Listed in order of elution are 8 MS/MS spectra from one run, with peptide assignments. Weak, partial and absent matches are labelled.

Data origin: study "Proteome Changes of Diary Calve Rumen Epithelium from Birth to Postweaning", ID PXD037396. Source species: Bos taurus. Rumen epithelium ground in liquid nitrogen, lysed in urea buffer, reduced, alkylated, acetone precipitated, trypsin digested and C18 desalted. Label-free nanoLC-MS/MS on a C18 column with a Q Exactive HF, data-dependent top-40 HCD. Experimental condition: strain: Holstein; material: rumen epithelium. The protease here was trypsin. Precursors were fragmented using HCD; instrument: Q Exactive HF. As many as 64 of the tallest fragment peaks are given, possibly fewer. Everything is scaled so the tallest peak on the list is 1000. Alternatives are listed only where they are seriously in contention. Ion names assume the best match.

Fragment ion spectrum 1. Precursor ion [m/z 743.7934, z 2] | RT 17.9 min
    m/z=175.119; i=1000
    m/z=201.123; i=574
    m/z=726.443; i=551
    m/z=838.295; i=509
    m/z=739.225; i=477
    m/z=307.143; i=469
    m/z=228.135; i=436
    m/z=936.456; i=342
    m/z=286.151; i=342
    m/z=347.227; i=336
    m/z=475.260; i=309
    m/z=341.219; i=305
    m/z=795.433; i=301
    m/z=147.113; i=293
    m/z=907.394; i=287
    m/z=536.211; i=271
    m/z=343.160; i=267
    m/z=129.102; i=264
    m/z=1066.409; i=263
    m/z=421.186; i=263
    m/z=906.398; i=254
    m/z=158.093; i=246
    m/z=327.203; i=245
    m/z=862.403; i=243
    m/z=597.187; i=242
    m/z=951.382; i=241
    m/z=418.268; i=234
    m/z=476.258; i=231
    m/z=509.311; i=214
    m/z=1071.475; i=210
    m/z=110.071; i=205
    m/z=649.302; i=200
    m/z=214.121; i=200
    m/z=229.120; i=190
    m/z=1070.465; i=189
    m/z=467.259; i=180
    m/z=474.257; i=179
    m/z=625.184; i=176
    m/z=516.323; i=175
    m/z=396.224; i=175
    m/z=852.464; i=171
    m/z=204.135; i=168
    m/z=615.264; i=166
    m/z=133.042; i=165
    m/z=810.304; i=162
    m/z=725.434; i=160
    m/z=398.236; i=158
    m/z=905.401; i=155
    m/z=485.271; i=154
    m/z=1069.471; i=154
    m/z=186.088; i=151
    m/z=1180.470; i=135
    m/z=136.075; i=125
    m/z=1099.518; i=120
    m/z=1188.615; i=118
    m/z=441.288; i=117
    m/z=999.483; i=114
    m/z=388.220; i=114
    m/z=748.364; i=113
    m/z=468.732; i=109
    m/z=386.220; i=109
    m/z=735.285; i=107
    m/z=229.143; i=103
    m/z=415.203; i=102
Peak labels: imm. H 110.071, y1-H2O 129.102, imm. C(cam) 133.042, y1 147.113, y2 307.143, int(NVI) 327.203, int(IDN) 343.160, y3 421.186, y4 536.211, a5 597.187, y10-NH3 2+ 615.264, b5 625.184, y5 649.302, p-NH3 2+ 735.285, b6 739.225, y6 748.364, a7 810.304, b7 838.295, y7 862.403, b8 951.382, b9 1066.409
Putative peptide: C(pyrocam)PSC(cam)HNVIDNC(cam)K
Chance of being right: 0.70
Other contenders: anything else (0.30)

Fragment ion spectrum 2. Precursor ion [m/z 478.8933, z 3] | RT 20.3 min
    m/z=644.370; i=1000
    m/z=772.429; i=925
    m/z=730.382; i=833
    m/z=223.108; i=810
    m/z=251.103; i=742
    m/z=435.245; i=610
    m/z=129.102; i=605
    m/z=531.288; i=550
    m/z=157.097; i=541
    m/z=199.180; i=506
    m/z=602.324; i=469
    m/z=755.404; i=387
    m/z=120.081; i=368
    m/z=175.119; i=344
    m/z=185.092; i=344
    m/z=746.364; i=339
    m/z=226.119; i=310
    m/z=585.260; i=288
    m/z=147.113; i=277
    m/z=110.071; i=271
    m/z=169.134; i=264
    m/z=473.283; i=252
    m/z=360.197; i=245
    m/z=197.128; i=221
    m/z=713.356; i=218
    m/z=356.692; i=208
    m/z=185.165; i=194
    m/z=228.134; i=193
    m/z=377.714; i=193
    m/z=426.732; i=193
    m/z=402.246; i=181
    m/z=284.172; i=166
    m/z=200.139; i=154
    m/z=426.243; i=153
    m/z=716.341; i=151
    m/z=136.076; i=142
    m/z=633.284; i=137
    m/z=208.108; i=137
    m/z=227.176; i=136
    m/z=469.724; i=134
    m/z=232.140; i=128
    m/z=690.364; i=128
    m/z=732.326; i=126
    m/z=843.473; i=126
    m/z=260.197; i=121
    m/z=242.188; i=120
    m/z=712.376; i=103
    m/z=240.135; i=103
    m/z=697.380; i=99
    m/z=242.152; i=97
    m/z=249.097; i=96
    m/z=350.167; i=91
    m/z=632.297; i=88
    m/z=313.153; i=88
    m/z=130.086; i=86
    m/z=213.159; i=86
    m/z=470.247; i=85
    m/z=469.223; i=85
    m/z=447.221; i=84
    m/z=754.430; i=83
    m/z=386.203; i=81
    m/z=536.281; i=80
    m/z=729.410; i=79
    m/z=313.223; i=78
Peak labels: imm. H 110.071, imm. F 120.081, y1-H2O 129.102, y1-NH3 130.086, imm. Y 136.076, y1 147.113, a2 169.134, b2 197.128, y2 284.172, b3 360.197, b4 447.221, y5 585.260, b6 632.297, y6 732.326
Putative peptide: PVYSANAFGEDHK
Chance of being right: 0.95
Other contenders: n/a
Molecular formula: C64H91N17O21 | Backbone bonds with an ion: 8 of 12 | Protein: Solute carrier family 26 member 3 (SLC26A3, F1N207) | Organism: Bos taurus

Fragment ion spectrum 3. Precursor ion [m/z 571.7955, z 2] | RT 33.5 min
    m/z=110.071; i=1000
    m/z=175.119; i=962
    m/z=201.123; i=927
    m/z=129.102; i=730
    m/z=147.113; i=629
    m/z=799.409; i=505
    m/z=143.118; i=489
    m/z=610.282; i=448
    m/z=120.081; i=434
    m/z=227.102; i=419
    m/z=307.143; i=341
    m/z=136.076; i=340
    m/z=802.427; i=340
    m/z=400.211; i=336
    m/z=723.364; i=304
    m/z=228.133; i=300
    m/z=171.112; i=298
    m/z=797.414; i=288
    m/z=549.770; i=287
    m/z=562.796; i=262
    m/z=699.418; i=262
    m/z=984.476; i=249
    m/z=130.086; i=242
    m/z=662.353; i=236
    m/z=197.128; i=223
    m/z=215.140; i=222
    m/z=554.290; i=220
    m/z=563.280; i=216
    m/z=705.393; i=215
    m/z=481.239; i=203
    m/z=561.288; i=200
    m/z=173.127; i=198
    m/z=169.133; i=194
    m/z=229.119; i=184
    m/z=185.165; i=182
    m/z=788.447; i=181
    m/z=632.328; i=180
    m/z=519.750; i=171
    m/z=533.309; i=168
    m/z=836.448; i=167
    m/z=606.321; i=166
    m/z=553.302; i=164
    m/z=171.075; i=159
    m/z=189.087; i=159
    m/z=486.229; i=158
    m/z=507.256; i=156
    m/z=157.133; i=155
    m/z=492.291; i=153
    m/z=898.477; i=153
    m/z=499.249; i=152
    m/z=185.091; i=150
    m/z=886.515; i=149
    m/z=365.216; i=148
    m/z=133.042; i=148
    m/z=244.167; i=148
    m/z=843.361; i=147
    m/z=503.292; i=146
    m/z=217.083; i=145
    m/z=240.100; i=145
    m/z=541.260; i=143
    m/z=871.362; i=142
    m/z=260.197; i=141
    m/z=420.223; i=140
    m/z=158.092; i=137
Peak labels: imm. F 120.081, y1-H2O 129.102, y1-NH3 130.086, imm. C(cam) 133.042, y1 147.113, b2-H2O 171.075, b2 189.087, y2 260.197, y3 420.223, y4 507.256, p-NH3 2+ 562.796, y5 606.321, y6 705.393
Putative peptide: STTFVVSC(cam)LK with an M+1 precursor
Chance of being right: 0.90
Other contenders: n/a
Molecular formula: C50H84N12O16S | Backbone bonds with an ion: 7 of 9 | Protein: Gem nuclear organelle associated protein 4 (GEMIN4, A0AAA9T7H2) | Organism: Bos taurus

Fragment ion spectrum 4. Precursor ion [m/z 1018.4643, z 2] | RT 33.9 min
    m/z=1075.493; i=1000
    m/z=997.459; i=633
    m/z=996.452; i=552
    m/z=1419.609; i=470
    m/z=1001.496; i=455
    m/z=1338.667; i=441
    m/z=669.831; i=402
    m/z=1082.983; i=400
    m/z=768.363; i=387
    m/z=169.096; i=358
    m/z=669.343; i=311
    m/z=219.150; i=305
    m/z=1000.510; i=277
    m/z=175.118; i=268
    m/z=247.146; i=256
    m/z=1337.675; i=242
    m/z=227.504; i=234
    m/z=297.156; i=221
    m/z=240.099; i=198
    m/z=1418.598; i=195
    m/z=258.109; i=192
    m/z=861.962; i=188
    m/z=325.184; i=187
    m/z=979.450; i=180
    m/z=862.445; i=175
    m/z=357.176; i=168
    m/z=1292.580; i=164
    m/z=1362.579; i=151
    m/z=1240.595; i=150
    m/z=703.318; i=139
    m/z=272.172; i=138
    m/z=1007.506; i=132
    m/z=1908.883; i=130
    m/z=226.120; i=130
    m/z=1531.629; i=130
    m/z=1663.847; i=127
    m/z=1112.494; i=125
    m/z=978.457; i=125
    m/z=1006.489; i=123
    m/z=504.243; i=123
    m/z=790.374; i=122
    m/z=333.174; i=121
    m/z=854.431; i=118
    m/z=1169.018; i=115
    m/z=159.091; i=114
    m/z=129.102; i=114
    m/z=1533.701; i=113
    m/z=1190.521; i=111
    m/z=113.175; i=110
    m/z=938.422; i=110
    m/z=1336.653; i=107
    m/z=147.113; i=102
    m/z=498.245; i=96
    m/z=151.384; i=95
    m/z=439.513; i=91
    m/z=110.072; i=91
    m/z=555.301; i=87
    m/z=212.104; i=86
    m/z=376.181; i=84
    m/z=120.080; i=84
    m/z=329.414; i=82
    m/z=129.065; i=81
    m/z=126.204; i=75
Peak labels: imm. H 110.072, imm. F 120.080, y1-H2O 129.102, y1 147.113, a2 219.150, b2 247.146, y3 333.174, b3 376.181, b4 504.243, y7 768.363, y9-H2O 978.457, y9 996.452, y9 isotope 997.459, y13 1418.598, y13 isotope 1419.609
Putative peptide: FVEQLGSYDPMPNSHGEK with an M+1 precursor
Chance of being right: 0.90
Other contenders: n/a
Molecular formula: C89H131N23O30S | Backbone bonds with an ion: 8 of 17 | Protein: Small ribosomal subunit protein bS16m (MRPS16, P82915) | Organism: Bos taurus

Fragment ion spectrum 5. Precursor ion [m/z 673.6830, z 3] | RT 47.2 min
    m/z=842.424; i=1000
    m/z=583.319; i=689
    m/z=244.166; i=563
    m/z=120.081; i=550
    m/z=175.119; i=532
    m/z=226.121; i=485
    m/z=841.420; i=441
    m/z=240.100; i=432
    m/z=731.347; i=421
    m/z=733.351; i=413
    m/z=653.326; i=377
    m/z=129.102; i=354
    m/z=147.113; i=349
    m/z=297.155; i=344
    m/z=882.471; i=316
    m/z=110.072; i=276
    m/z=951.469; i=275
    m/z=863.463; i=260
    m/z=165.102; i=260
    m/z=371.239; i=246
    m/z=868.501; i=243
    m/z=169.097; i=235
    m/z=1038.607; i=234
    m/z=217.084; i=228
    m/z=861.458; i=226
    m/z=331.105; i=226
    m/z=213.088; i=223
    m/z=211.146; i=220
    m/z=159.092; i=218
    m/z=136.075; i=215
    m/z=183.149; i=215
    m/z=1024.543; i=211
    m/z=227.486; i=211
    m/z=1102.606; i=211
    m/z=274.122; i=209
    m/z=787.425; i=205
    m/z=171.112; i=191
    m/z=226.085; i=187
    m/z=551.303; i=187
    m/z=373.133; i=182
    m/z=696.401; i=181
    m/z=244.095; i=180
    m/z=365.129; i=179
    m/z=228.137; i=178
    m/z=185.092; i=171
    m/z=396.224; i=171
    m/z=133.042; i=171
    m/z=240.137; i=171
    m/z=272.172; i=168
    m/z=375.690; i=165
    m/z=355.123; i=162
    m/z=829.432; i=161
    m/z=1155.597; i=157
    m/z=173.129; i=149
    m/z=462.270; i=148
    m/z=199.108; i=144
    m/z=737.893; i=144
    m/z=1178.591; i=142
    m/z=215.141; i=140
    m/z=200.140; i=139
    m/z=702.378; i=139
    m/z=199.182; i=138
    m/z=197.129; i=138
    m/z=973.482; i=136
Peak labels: y1 175.119, b2 185.092, a3 228.137, y2 272.172, int(MAA) 274.122, int(APQ) 297.155, y3 371.239, y5 583.319, b7 653.326, y6 696.401, b8-NH3 733.351, b9 863.463, y8 882.471, y10 1024.543
Putative peptide: SPATAPQPLMAAGELPDVPR with an M+1 precursor
Chance of being right: 0.99
Other contenders: n/a
Molecular formula: C88H144N24O28S | Backbone bonds with an ion: 10 of 19 | Protein: Tankyrase 1 binding protein 1 (TNKS1BP1, A0A3Q1N4H7) | Organism: Bos taurus

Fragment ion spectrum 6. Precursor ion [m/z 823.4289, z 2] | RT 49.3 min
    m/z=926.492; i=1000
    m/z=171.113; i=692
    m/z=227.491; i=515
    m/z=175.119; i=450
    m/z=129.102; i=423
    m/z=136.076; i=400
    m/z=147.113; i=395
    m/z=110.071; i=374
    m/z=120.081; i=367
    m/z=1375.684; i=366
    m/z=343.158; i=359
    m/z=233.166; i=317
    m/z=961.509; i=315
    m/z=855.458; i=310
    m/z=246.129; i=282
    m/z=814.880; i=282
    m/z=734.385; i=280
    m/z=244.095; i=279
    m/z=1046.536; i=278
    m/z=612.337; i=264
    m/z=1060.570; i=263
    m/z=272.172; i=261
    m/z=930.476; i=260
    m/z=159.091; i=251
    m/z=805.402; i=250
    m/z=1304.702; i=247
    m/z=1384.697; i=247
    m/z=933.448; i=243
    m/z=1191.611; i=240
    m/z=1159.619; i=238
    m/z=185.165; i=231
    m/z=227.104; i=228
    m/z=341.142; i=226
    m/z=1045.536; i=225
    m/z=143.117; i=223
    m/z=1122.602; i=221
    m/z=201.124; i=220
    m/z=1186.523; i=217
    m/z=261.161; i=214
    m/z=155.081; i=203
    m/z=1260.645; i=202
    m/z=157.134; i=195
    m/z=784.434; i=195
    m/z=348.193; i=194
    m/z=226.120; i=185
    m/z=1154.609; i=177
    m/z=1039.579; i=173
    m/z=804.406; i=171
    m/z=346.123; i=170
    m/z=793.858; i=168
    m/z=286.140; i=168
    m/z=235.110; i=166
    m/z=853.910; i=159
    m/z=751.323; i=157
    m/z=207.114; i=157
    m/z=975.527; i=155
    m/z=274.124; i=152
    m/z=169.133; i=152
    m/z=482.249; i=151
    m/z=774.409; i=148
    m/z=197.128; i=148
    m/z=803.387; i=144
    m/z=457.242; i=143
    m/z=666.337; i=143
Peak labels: imm. F 120.081, y1 175.119, a2 233.166, b2 261.161, y2 272.172, y8 926.492, y9 1039.579, y10 1154.609, y12 1384.697
Putative peptide: IFTEDLPEVESLPR with an M+1 precursor
Chance of being right: 0.75
Other contenders: anything else (0.25)

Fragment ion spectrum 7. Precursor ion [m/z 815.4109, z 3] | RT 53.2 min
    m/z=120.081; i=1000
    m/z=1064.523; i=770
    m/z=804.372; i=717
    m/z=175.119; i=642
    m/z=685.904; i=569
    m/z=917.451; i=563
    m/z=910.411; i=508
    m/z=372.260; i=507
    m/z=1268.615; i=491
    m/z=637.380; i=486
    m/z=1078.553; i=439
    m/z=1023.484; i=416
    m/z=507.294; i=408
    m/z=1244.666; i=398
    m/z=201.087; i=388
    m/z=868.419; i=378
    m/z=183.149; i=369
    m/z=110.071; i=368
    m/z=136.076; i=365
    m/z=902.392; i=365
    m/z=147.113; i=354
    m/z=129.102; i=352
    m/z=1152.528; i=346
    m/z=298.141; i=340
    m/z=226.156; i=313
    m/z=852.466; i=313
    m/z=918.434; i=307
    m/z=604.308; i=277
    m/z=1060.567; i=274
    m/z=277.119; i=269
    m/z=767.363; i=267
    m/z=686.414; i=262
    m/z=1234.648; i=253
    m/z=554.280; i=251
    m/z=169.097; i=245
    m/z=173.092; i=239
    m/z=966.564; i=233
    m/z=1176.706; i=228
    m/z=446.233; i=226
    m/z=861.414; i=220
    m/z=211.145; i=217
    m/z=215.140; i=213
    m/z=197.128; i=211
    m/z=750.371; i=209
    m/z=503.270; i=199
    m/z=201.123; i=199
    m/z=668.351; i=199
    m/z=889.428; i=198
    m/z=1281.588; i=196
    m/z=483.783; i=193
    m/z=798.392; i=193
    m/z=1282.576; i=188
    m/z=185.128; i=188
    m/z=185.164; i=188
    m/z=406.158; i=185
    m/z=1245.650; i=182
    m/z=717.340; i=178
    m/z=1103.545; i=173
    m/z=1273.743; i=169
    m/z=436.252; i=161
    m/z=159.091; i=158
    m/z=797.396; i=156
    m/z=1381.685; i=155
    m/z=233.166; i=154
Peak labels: imm. Y 136.076, b2 169.097, y1 175.119, y4 446.233, b6 507.294, y6 604.308, y7 767.363, y15-H2O 2+ 797.396, y8 868.419, b11 1060.567, y10 1078.553
Putative peptide: APPAAVPLDLDMSSPLTYGTPSSR with an M+1 precursor
Chance of being right: 0.90
Other contenders: n/a
Molecular formula: C107H171N27O36S | Backbone bonds with an ion: 9 of 23 | Protein: DNA replication licensing factor MCM4 (MCM4, A0AAA9S1P6) | Organism: Bos taurus

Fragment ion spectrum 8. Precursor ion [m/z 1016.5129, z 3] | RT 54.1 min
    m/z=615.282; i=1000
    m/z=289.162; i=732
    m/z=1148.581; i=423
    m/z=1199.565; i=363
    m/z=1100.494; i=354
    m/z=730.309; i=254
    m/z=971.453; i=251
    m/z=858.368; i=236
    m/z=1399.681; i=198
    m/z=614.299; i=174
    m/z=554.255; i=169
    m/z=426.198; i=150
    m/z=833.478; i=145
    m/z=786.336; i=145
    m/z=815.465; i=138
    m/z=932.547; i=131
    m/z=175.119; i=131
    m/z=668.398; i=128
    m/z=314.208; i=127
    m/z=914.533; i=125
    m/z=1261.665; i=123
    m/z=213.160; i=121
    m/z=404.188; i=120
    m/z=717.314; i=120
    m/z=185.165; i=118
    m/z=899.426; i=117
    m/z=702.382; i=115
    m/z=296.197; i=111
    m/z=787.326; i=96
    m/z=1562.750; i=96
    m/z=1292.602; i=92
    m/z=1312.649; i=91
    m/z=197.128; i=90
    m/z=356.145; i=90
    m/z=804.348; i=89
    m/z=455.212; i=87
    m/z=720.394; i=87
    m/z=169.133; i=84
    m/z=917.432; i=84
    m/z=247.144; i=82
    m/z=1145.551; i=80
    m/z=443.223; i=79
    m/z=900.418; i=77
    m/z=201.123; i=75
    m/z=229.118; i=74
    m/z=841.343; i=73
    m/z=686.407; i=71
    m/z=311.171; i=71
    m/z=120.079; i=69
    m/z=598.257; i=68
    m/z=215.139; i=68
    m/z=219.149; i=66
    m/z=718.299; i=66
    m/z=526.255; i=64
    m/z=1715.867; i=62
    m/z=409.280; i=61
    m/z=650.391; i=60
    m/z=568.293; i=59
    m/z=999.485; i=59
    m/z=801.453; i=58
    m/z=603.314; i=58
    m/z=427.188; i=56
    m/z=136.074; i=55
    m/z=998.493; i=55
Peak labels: imm. F 120.079, imm. Y 136.074, int(VP-CO) 169.133, y1 175.119, a2 185.165, int(VP) 197.128, int(VT) 201.123, b2 213.160, int(TL) 215.139, int(FV-CO) 219.149, int(VE) 229.118, int(FV) 247.144, y2 289.162, b3-H2O 296.197, int(PVN) 311.171, b3 314.208, y3 404.188, b4-H2O 409.280, int(PVND) 426.198, int(PVNDQ) 554.255, y5-NH3 598.257, y5 615.282, b7-H2O 668.398, b7 686.407, y6 730.309, b8-H2O 815.465, b8 833.478, y7-NH3 841.343, y7 858.368, b9-H2O 914.533, b9 932.547, y8 971.453, y9 1100.494, y10 1199.565, y11 1312.649, y12 1399.681, y13 1562.750
Putative peptide: IVTLTSAFVPVNDQYSIVELQDPNN(deam)NR
Chance of being right: 0.95
Other contenders: n/a
Molecular formula: C134H211N35O46 | Backbone bonds with an ion: 17 of 26 | Protein: Alpha-2-macroglobulin like 1 (A2ML1, F1MB32) | Organism: Bos taurus